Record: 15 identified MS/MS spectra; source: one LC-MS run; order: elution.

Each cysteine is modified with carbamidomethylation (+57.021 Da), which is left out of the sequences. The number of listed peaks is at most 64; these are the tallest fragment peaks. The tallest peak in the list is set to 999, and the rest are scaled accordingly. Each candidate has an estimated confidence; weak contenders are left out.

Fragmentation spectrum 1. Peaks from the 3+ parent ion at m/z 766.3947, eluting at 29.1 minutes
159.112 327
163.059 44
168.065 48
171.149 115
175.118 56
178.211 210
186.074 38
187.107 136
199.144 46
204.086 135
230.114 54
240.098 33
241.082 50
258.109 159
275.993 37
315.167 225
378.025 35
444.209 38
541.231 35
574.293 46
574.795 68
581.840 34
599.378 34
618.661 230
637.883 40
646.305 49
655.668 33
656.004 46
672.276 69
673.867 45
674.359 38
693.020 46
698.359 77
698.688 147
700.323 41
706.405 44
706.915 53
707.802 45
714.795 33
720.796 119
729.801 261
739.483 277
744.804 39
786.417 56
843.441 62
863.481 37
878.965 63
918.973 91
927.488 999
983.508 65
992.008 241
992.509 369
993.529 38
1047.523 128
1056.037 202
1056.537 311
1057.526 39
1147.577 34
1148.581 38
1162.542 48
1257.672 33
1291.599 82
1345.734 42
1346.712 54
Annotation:
  159.112 a2
  171.149 internal VV-CO
  175.118 y1
  187.107 b2
  199.144 internal VV
  230.114 internal QE-CO
  240.098 internal QE-H2O
  258.109 internal QE
  315.167 b3
  444.209 b4
  637.883 y12 2+
  706.405 y13 2+
  786.417 y14 2+
  843.441 y15 2+
  863.481 y8
  878.965 y16 2+
  918.973 y17-NH3 2+
  927.488 y17 2+
  992.008 y18 2+
  992.509 y18 2+ 13C
  1047.523 y19-NH3 2+
  1056.037 y19 2+
  1056.537 y19 2+ 13C
Proposed peptide: SVQEPANCHLARAPNHAVVAR
Reliability: 99%
Intensity explained: 57%
Order taken from the database: S1-V2, L10-A13, P14-A20

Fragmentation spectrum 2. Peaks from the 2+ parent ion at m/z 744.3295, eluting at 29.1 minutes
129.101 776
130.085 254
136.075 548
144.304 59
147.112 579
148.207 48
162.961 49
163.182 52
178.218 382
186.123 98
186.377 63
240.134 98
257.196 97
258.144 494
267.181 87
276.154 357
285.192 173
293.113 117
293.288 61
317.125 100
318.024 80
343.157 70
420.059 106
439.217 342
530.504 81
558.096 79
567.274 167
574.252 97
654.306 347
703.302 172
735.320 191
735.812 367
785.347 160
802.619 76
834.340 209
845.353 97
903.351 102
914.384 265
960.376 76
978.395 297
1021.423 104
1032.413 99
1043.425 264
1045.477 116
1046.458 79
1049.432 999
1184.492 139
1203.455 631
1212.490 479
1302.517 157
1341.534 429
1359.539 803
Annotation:
  129.101 y1-H2O
  130.085 y1-NH3
  136.075 imm. Y
  147.112 y1
  186.123 b2
  257.196 a3
  258.144 y2-H2O
  267.181 b3-H2O
  276.154 y2
  285.192 b3
  293.113 internal YE
  317.125 internal GVC
  439.217 y3
  567.274 y5
  574.252 b5
  654.306 y6
  703.302 b6
  735.320 precursor-H2O 2+
  735.812 precursor-NH3 2+
  785.347 y7
  834.340 b7
  903.351 b8-H2O
  914.384 y8
  960.376 b9-H2O
  978.395 b9
  1032.413 b10-NH3
  1043.425 y9
  1049.432 b10
  1184.492 a11
  1203.455 y10
  1212.490 b11
  1302.517 y11
  1341.534 b12
  1359.539 y12
Proposed peptide: KGVCEEMSGAYEK
Reliability: 99%
Intensity explained: 86%
Order taken from the database: none

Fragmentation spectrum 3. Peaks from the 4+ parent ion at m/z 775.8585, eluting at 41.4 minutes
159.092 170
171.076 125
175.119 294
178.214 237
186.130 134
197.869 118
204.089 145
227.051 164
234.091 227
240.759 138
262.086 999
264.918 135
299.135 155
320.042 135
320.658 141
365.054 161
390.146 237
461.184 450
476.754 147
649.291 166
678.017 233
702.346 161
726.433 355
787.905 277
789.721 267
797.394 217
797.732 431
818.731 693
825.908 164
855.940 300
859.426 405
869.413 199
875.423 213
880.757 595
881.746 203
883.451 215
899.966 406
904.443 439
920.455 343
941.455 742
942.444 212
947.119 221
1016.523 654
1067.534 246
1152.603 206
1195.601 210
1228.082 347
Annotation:
  159.092 imm. W
  175.119 y1
  234.091 a2
  262.086 b2
  390.146 b3
  461.184 b4
  678.017 y18 3+
  702.346 internal PHSHSR
  726.433 y7
  789.721 y21 3+
  818.731 y22 3+
  855.940 y15 2+
  880.757 y23 3+
  904.443 y24 3+
  947.119 y25 3+
  1016.523 y18 2+
Proposed peptide: TCQAWSSM[Oxidation]TPHSHSRTPENYPNGGLIR
Reliability: 90%
Intensity explained: 47%
Order taken from the database: T1-C2, S7-T9, P10-S12, H13-Y20, P21-I26

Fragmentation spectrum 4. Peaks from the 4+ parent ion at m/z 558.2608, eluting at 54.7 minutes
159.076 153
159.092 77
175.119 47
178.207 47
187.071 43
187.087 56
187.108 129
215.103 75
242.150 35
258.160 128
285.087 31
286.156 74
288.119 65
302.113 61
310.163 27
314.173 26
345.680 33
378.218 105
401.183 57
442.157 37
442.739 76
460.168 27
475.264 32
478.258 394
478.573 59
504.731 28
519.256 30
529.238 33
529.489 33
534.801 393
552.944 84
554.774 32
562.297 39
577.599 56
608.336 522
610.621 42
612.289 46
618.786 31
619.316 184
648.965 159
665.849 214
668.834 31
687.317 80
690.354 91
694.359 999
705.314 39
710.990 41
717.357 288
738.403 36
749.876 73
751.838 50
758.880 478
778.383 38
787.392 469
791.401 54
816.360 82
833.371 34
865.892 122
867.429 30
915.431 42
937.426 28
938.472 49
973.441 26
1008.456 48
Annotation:
  159.092 y4 3+
  175.119 y1
  258.160 a2
  286.156 b2
  310.163 y6 2+
  314.173 internal DVV
  345.680 y7 2+
  401.183 b3
  475.264 y4
  504.731 y10 2+
  562.297 y5
  577.599 y16 3+
  610.621 y17 3+
  618.786 y12 2+
  619.316 y6
  648.965 y18 3+
  687.317 y13 2+
  690.354 y7
  710.990 y19 3+
  751.838 y14 2+
  791.401 y8
  816.360 y15 2+
  865.892 y16 2+
  915.431 y17 2+
  1008.456 y10
Proposed peptide: VWDVVEEHDIGCTAGSGKDR
Reliability: 99%
Intensity explained: 23%
Order taken from the database: D9-I10, G11-C12, G17-D19

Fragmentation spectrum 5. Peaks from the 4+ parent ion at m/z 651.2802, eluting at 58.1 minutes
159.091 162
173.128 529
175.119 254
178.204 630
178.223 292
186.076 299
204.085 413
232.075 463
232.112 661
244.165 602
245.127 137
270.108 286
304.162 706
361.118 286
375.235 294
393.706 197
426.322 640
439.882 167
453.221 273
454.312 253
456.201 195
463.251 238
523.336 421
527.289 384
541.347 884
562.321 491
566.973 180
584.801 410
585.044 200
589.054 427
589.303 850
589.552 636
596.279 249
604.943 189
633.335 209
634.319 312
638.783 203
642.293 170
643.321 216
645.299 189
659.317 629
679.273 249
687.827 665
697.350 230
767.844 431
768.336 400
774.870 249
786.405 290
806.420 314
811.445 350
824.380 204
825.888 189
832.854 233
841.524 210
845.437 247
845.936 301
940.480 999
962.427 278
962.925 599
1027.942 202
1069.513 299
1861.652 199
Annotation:
  175.119 y1
  232.112 a2
  304.162 y2
  439.882 y11 3+
  453.221 y7 2+
  659.317 y11 2+
  679.273 b5
  687.827 y12 2+
  767.844 y13 2+
  962.427 y16 2+
  962.925 y16 2+ 13C
  1027.942 y17 2+
Proposed peptide: CVCKMPYECGPSLDVCARDER
Reliability: 90%
Intensity explained: 23%
Order taken from the database: C1-K4, P6-E8, P11-D14, V15-D19

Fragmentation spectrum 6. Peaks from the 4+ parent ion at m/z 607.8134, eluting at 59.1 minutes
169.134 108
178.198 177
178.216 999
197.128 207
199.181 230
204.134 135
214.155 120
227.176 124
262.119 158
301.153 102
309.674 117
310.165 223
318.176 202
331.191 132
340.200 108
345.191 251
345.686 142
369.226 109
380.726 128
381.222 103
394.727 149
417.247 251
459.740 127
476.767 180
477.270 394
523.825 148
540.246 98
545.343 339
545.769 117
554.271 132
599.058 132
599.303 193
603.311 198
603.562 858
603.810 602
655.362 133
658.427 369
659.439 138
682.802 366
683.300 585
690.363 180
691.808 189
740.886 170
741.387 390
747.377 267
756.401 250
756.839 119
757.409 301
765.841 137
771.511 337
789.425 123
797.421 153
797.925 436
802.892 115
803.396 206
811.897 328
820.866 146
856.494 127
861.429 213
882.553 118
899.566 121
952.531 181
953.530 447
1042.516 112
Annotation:
  199.181 internal LL-CO
  204.134 y2
  214.155 a2
  227.176 internal LL
  301.153 y3-NH3
  309.674 b5-H2O 2+
  310.165 b5-NH3 2+
  318.176 y3
  345.191 b6-H2O 2+
  345.686 b6-NH3 2+
  394.727 b7-H2O 2+
  417.247 y4
  459.740 b8-NH3 2+
  523.825 y9 2+
  545.343 y5
  545.769 b10-NH3 2+
  554.271 b10 2+
  603.311 precursor-H2O 4+
  603.562 precursor-NH3 4+
  603.810 precursor-NH3 4+ 13C
  658.427 y6
  682.802 b12-H2O 2+
  683.300 b12-NH3 2+
  690.363 b6-NH3
  691.808 b12 2+
  747.377 y13 2+
  756.839 b13-NH3 2+
  771.511 y7
  789.425 b7-NH3
  802.892 y14-H2O 2+
  803.396 y14-NH3 2+
  811.897 y14 2+
  820.866 b14-NH3 2+
  861.429 y15 2+
  882.553 y8-NH3
  899.566 y8
Proposed peptide: QLKEHAVEGDCDFQLLKVNGK
Reliability: 99%
Intensity explained: 57%
Order taken from the database: Q1-A6, G9-D10, C11-D12, G20-K21

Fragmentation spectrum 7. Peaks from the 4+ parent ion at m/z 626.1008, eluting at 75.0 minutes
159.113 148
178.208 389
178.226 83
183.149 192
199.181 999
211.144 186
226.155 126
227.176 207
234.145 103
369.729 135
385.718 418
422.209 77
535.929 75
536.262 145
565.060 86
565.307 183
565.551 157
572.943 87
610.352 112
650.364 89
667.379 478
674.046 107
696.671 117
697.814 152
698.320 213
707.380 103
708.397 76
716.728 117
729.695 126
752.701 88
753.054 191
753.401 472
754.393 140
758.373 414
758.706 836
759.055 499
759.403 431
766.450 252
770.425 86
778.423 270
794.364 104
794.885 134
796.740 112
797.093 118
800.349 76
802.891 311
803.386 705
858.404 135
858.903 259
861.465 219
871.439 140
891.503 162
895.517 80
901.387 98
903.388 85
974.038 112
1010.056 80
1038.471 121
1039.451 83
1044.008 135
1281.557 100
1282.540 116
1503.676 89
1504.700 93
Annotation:
  199.181 a2
  227.176 b2
  707.380 y5
  778.423 y6
  861.465 y14 2+
  891.503 y7
  974.038 y16 2+
Proposed peptide: LIQEAPKPEYEKALLAFQERK
Reliability: 90%
Intensity explained: 16%
Order taken from the database: Q3-A5, P6-K7, P8-L14, F17-K21

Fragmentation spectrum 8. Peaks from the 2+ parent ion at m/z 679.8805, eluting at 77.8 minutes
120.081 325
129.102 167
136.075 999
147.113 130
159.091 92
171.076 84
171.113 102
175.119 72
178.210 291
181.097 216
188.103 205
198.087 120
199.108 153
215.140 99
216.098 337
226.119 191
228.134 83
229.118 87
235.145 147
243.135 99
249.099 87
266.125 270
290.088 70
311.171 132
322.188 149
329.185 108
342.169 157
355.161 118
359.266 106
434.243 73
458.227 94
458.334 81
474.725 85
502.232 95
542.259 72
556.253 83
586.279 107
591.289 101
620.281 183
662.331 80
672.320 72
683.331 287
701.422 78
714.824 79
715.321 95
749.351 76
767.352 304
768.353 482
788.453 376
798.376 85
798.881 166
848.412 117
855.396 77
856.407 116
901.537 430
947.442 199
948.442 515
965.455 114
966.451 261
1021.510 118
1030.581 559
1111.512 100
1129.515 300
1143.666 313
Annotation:
  129.102 y1-H2O
  147.113 y1
  188.103 a2
  198.087 b2-H2O
  216.098 b2
  311.171 b3-H2O
  329.185 b3
  359.266 y3
  458.227 b4
  458.334 y4
  701.422 y6
  788.453 y7
  901.537 y8
  1030.581 y9
  1143.666 y10
Proposed peptide: NTLELSNEVIVK
Reliability: 99%
Intensity explained: 28%
Order taken from the database: N1-T2, N7-E8, I10-V11

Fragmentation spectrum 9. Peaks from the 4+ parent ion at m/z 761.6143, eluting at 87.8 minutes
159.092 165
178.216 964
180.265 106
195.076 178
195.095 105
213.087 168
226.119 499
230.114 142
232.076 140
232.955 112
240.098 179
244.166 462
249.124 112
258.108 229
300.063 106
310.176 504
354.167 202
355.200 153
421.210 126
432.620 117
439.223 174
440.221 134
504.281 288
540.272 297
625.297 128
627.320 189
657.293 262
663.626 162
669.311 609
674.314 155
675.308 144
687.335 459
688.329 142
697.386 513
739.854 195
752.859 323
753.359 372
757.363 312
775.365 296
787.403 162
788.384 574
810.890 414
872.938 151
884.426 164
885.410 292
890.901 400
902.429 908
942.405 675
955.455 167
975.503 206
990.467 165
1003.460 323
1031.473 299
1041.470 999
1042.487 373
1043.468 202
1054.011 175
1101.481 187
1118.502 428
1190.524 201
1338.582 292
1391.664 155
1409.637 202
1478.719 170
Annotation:
  230.114 a2
  232.076 internal CA
  240.098 b2-H2O
  249.124 internal TF
  258.108 b2
  310.176 y2
  354.167 b3-NH3
  421.210 y3-H2O
  439.223 y3
  440.221 b4-H2O
  540.272 y4
  674.314 b6-H2O
  675.308 b6-NH3
  687.335 y5
  757.363 precursor-NH3 4+
  787.403 b7-H2O
  788.384 y6
  872.938 b16-H2O 2+
  884.426 y7-H2O
  885.410 y7-NH3
  902.429 y7
  1031.473 y8
  1054.011 y18-NH3 2+
  1101.481 y9-NH3
  1118.502 y9
  1338.582 y11
  1409.637 y12
Proposed peptide: QELSSFIDKGQKLCAGYSENTFTEYK
Reliability: 90%
Intensity explained: 39%
Order taken from the database: Q1-E2, L3-C14, G16-Y17, Y25-K26
Probably co-isolated: KLFDYCDVPQCAASSFDCGKPQVEPK/4 at m/z 762.35, with y2 244.166, b4 504.281, y6 697.386, b7 942.405, b8 1041.470, y12 1391.664

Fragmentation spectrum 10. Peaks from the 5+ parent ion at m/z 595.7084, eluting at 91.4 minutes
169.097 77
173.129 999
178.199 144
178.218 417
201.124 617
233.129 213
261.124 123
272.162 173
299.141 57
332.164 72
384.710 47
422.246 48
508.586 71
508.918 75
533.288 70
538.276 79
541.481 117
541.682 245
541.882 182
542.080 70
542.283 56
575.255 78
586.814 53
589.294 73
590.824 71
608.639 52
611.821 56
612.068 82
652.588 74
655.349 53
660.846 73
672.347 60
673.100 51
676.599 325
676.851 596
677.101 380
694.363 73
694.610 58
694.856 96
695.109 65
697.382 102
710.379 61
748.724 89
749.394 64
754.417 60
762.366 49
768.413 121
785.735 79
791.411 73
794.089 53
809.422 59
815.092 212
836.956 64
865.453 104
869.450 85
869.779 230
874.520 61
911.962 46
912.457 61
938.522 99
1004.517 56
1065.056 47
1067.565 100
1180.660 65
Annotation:
  173.129 a2
  201.124 b2
  233.129 y5 3+
  272.162 b3
  332.164 internal APY
  384.710 y6 2+
  422.246 y3
  533.288 y4-NH3
  541.481 y23 5+
  541.682 y23 5+ 13C
  541.882 y23 5+ 13C2
  542.080 y23 5+ 13C3
  590.824 y10 2+
  697.382 y5
  710.379 y18 3+
  748.724 y19 3+
  768.413 y6
  791.411 y20 3+
  815.092 y21 3+
  836.956 y14 2+
  869.450 y22 3+
  869.779 y22 3+ 13C
  874.520 y8-CH4SO
  938.522 y8
  1065.056 y18 2+
  1067.565 y9
  1180.660 y10
Proposed peptide: SLAPYAQDAQEKLNHQLEGLAFQM[Oxidation]KK
Reliability: 99%
Intensity explained: 52%
Order taken from the database: S1-L2, A9-K12, L13-Q16, G19-L20, F22-Q23, M24-K26

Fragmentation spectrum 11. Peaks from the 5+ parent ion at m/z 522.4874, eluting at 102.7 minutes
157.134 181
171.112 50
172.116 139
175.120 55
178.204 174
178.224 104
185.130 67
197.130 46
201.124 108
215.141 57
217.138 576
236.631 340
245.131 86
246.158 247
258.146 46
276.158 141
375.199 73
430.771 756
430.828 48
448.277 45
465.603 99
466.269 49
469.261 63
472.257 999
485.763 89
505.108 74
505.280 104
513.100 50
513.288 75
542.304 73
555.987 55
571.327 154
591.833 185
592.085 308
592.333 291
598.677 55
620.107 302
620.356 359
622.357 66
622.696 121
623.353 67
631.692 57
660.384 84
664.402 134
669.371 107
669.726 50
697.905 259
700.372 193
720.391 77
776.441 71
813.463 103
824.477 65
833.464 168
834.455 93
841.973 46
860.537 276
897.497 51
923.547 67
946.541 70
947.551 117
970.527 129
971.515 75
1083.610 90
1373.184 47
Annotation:
  175.120 y1
  217.138 a2
  236.631 y4 2+
  245.131 b2
  246.158 y2
  375.199 y3
  465.603 y12 3+
  469.261 internal PGWK
  472.257 y4
  571.327 y5
  697.905 y12 2+
  700.372 y6
  813.463 y7
  946.541 b16-NH3 2+
Proposed peptide: MLTSERVFIHPGWKLLEVPEAR
Reliability: 90%
Intensity explained: 35%
Order taken from the database: M1-L2, T3-H10, P11-L15

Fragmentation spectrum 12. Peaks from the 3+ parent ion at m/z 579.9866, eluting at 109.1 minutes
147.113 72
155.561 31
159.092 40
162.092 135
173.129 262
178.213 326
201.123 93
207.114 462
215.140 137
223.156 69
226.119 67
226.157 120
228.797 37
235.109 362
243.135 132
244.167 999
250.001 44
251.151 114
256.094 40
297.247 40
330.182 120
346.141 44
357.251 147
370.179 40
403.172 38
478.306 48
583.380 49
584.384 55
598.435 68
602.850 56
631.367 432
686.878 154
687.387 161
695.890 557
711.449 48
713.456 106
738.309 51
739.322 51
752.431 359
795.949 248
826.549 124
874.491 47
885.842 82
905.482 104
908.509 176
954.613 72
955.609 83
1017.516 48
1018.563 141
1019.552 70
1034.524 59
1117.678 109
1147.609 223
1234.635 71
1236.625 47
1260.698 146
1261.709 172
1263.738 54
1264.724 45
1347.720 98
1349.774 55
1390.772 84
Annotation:
  147.113 y1
  173.129 internal SI-CO
  201.123 internal SI
  207.114 a2
  215.140 internal IE-CO
  226.157 y2-H2O
  235.109 b2
  243.135 internal IE
  244.167 y2
  330.182 b3-H2O
  357.251 y3
  598.435 y5
  602.850 y10 2+
  631.367 y11 2+
  686.878 y12-H2O 2+
  687.387 y12-NH3 2+
  695.890 y12 2+
  713.456 y6
  752.431 y13 2+
  795.949 y14 2+
  826.549 y7
  954.613 y8
  955.609 y8 13C
  1117.678 y9
  1261.709 y11
  1390.772 y12
Proposed peptide: FSIEGSYQLDKILPK
Reliability: 99%
Intensity explained: 67%
Order taken from the database: K11-I12

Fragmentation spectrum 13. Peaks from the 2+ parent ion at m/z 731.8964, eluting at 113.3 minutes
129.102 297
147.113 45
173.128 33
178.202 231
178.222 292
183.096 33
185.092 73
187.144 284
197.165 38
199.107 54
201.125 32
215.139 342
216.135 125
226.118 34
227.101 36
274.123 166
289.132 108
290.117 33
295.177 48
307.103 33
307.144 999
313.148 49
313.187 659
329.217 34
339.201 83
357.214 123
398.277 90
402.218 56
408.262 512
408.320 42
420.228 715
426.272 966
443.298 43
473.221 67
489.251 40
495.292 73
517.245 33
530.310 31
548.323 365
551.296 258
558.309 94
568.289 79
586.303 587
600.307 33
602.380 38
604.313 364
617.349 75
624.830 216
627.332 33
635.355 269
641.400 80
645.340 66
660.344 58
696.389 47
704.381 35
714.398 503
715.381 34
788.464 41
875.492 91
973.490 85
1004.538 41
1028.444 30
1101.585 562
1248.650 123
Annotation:
  129.102 y1-H2O
  147.113 y1
  187.144 a2
  215.139 b2
  551.296 y8 2+
  602.380 y4
  624.830 y9 2+
  788.464 y5
  875.492 y6
  1004.538 y7
  1101.585 y8
  1248.650 y9
Proposed peptide: TLFPESWLWRK
Reliability: 99%
Intensity explained: 21%
Order taken from the database: T1-L2, L8-R10

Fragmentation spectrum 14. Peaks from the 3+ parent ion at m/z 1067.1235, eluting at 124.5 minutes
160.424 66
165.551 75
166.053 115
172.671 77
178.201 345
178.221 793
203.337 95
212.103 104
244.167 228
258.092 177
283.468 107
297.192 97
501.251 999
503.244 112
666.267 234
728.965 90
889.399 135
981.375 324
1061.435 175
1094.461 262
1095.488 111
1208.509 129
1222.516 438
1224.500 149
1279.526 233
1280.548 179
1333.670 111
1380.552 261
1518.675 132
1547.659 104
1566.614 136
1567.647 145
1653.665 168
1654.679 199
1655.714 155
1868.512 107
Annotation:
  212.103 internal GPG
  244.167 y2
  258.092 internal PC
  501.251 y4
  666.267 b5
  889.399 y7
  981.375 b8
  1061.435 y9
  1094.461 b9
  1208.509 y10
  1222.516 b10
  1279.526 b11
  1380.552 y12
  1566.614 y13
  1653.665 y14
  1654.679 y14 13C
Proposed peptide: FRCSDGEELQGPGLSWGDFGDWSDPCPK
Reliability: 90%
Intensity explained: 57%
Order taken from the database: F1-D5, G6-E8, P12-L14, G17-D18, G20-D21, W22-D24, P25-C26, P27-K28

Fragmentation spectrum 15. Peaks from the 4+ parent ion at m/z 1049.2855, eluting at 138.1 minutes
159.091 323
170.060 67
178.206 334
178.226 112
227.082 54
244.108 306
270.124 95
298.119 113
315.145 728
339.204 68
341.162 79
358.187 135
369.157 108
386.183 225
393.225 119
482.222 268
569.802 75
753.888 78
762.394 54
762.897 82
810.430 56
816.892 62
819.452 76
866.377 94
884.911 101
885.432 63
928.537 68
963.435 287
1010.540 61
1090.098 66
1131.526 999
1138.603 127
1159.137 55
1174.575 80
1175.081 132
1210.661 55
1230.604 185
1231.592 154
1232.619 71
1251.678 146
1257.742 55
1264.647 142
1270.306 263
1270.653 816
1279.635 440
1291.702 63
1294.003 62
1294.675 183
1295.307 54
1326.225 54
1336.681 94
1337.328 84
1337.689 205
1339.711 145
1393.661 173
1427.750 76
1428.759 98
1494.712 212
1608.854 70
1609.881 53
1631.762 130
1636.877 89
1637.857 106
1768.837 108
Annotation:
  159.091 imm. W
  244.108 b2
  315.145 b3
  339.204 internal PLQ
  358.187 a4
  386.183 b4
  393.225 y3
  482.222 y8 2+
  753.888 b14-NH3 2+
  762.394 b14 2+
  762.897 b14 2+ 13C
  810.430 b15-NH3 2+
  866.377 y7
  884.911 y15 2+
  963.435 y8
  1131.526 y10
  1174.575 y20 2+
  1175.081 y20 2+ 13C
  1230.604 y11
  1270.306 y33 3+
  1270.653 y22-H2O 2+
  1279.635 y22 2+
  1294.003 y34 3+
  1336.681 y36 3+
  1393.661 y12
  1494.712 y13
  1631.762 y14
  1636.877 b15
  1768.837 y15
Proposed peptide: WGAAPYQGRPTPLQLPLGFLYVHHTYVPAPPCTDFAR
Reliability: 90%
Intensity explained: 66%
Order taken from the database: P5-Q14, P16-L17, G18-V22, P28-A29, P31-D34, F35-R37

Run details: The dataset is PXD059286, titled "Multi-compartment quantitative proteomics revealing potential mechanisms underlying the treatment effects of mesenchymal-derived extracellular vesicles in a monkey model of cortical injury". Organism of origin: Macaca mulatta. Conditions of this sample: material: depleted plasma; health: cortical injury of primary motor cortex; time: 14 days after injury (before second infusion). Digestion enzyme: trypsin. Instrument: Orbitrap Fusion Lumos, HCD.